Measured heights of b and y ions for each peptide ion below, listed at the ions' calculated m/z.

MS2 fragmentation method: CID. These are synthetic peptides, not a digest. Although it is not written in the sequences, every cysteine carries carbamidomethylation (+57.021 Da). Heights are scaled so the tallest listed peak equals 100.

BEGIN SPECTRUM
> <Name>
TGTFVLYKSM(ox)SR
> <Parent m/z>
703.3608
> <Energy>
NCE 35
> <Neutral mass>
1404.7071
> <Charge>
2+
| mass/charge | I(rel) | Annotation |
| :--- | :--- | :--- |
| 260.124 | 4 | b3 |
| 262.151 | 5 | y2 |
| 394.192 | 1 | y6^2 |
| 407.193 | 8 | b4 |
| 409.186 | 6 | y3 |
| 450.734 | 3 | y7^2 |
| 455.755 | 1 | b8^2 |
| 496.218 | 58 | y4 |
| 499.271 | 1 | b9^2 |
| 500.268 | 9 | y8^2 |
| 506.261 | 19 | b5 |
| 573.802 | 32 | y9^2 |
| 616.305 | 1 | b11^2 |
| 619.345 | 12 | b6 |
| 624.313 | 72 | y5 |
| 624.326 | 72 | y10^2 |
| 652.837 | 9 | y11^2 |
| 782.408 | 11 | b7 |
| 787.377 | 94 | y6 |
| 900.461 | 100 | y7 |
| 910.503 | 9 | b8 |
| 997.535 | 7 | b9 |
| 999.529 | 33 | y8 |
| 1144.571 | 3 | b10 |
| 1146.598 | 6 | y9 |
| 1231.603 | 3 | b11 |
| 1247.645 | 1 | y10 |
END SPECTRUM

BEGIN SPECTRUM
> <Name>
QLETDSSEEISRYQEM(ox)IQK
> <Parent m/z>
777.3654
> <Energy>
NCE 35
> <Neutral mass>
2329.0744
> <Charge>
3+
| mass/charge | I(rel) | Annotation |
| :--- | :--- | :--- |
| 242.150 | 1 | b2 |
| 268.149 | 1 | y4^2 |
| 275.171 | 3 | y2 |
| 371.193 | 5 | b3 |
| 388.255 | 3 | y3 |
| 396.700 | 2 | y6^2 |
| 472.240 | 4 | b4 |
| 478.231 | 1 | y7^2 |
| 535.291 | 9 | y4 |
| 556.282 | 11 | y8^2 |
| 587.267 | 8 | b5 |
| 599.798 | 21 | y9^2 |
| 656.340 | 20 | y10^2 |
| 664.333 | 18 | y5 |
| 674.299 | 15 | b6 |
| 688.320 | 9 | b12^2 |
| 720.861 | 23 | y11^2 |
| 761.331 | 11 | b7 |
| 769.852 | 5 | b13^2 |
| 785.383 | 5 | y12^2 |
| 792.392 | 4 | y6 |
| 828.898 | 28 | y13^2 |
| 872.415 | 100 | y14^2 |
| 890.374 | 7 | b8 |
| 898.403 | 6 | b15^2 |
| 929.928 | 64 | y15^2 |
| 955.455 | 18 | y7 |
| 971.920 | 9 | b16^2 |
| 1028.462 | 3 | b17^2 |
| 1092.492 | 10 | b18^2 |
| 1101.515 | 7 | y18^2 |
| 1111.556 | 1 | y8 |
| 1132.500 | 2 | b10 |
| 1198.589 | 2 | y9 |
| 1311.673 | 1 | y10 |
| 1440.715 | 1 | y11 |
END SPECTRUM

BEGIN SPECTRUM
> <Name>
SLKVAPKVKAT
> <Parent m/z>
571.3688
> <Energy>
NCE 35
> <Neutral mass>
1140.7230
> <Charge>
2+
| mass/charge | I(rel) | Annotation |
| :--- | :--- | :--- |
| 191.103 | 1 | y2 |
| 201.123 | 2 | b2 |
| 250.166 | 1 | b5^2 |
| 319.198 | 10 | y3 |
| 322.211 | 1 | y6^2 |
| 329.218 | 11 | b3 |
| 357.729 | 1 | y7^2 |
| 362.739 | 1 | b7^2 |
| 407.263 | 2 | y8^2 |
| 412.274 | 7 | b8^2 |
| 418.266 | 5 | y4 |
| 428.287 | 60 | b4 |
| 471.311 | 92 | y9^2 |
| 476.321 | 50 | b9^2 |
| 499.324 | 55 | b5 |
| 511.840 | 100 | b10^2 |
| 527.853 | 9 | y10^2 |
| 546.361 | 6 | y5 |
| 596.377 | 5 | b6 |
| 643.414 | 73 | y6 |
| 714.451 | 96 | y7 |
| 724.472 | 7 | b7 |
| 813.519 | 76 | y8 |
| 823.540 | 27 | b8 |
| 941.614 | 11 | y9 |
| 951.635 | 11 | b9 |
| 1022.672 | 1 | b10 |
| 1054.698 | 1 | y10 |
END SPECTRUM

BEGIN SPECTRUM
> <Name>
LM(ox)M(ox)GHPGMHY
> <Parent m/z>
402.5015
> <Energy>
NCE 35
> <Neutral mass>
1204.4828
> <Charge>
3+
| mass/charge | I(rel) | Annotation |
| :--- | :--- | :--- |
| 160.074 | 1 | y2^2 |
| 182.081 | 25 | y1 |
| 254.105 | 1 | y4^2 |
| 261.127 | 10 | b2 |
| 301.625 | 23 | b5^2 |
| 302.631 | 100 | y5^2 |
| 319.140 | 6 | y2 |
| 350.151 | 2 | b6^2 |
| 371.160 | 7 | y6^2 |
| 378.662 | 2 | b7^2 |
| 408.162 | 1 | b3 |
| 444.182 | 2 | b8^2 |
| 450.181 | 2 | y3 |
| 465.184 | 3 | b4 |
| 473.189 | 61 | y8^2 |
| 507.202 | 5 | y4 |
| 512.712 | 58 | b9^2 |
| 546.707 | 52 | y9^2 |
| 602.242 | 23 | b5 |
| 604.255 | 34 | y5 |
| 699.295 | 1 | b6 |
| 741.314 | 1 | y6 |
| 756.317 | 1 | b7 |
| 798.335 | 1 | y7 |
| 887.357 | 1 | b8 |
| 945.371 | 1 | y8 |
END SPECTRUM

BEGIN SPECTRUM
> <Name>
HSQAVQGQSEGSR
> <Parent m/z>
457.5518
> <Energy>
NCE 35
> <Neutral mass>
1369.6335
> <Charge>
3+
| mass/charge | I(rel) | Annotation |
| :--- | :--- | :--- |
| 175.119 | 9 | y1 |
| 225.098 | 1 | b2 |
| 262.135 | 15 | b5^2 |
| 262.151 | 15 | y2 |
| 268.127 | 1 | y5^2 |
| 319.172 | 10 | y3 |
| 326.164 | 9 | b6^2 |
| 332.156 | 3 | y6^2 |
| 353.157 | 6 | b3 |
| 354.675 | 11 | b7^2 |
| 360.667 | 13 | y7^2 |
| 418.704 | 23 | b8^2 |
| 424.194 | 37 | b4 |
| 448.215 | 100 | y4 |
| 462.220 | 1 | b9^2 |
| 509.749 | 5 | y10^2 |
| 523.262 | 21 | b5 |
| 526.741 | 10 | b10^2 |
| 535.247 | 17 | y5 |
| 555.252 | 6 | b11^2 |
| 573.779 | 4 | y11^2 |
| 651.321 | 9 | b6 |
| 663.306 | 4 | y6 |
| 708.342 | 1 | b7 |
| 720.327 | 13 | y7 |
| 848.386 | 4 | y8 |
| 923.433 | 1 | b9 |
END SPECTRUM